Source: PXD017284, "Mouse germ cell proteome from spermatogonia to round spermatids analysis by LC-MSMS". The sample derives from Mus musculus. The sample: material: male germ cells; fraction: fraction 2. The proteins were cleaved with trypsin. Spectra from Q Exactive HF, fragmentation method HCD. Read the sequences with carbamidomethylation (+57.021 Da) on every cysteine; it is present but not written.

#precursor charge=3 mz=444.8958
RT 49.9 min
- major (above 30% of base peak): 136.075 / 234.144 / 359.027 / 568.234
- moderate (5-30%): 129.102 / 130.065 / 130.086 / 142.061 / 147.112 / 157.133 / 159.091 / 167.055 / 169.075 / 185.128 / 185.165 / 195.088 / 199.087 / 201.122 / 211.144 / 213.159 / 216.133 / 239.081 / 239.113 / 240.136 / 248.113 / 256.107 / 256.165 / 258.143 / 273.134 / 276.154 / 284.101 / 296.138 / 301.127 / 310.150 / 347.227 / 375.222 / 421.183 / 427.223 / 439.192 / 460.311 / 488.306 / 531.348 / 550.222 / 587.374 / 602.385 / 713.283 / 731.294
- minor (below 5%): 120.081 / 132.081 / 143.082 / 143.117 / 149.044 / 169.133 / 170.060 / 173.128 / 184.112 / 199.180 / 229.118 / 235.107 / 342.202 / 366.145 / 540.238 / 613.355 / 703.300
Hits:
  HTAEEYAALLSK | near certain, 99%
Modifications: none
Molecular formula: C59H93N15O20
Intensity explained: 56%
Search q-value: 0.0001
Source protein: NmrA-like family domain-containing protein 1 (Nmral1, Q8K2T1)
Protein's organism: Mus musculus
Neutral mass: 1331.666 Da
Stretches of unproven order: H1-T2
Annotation:
129.102 → y1-H2O
130.086 → y1-NH3
136.075 → imm. Y
143.082 → int. AA
147.112 → y1
157.133 → int. AL-CO
173.128 → int. LS-CO
185.128 → int. AL
201.122 → int. LS
216.133 → y2-H2O
234.144 → y2
235.107 → int. YA
239.113 → b2
256.165 → int. AAL
310.150 → b3
347.227 → y3
421.183 → b4-H2O
439.192 → b4
460.311 → y4
531.348 → y5
540.238 → a5
550.222 → b5-H2O
568.234 → b5
602.385 → y6
703.300 → a6
713.283 → b6-H2O
731.294 → b6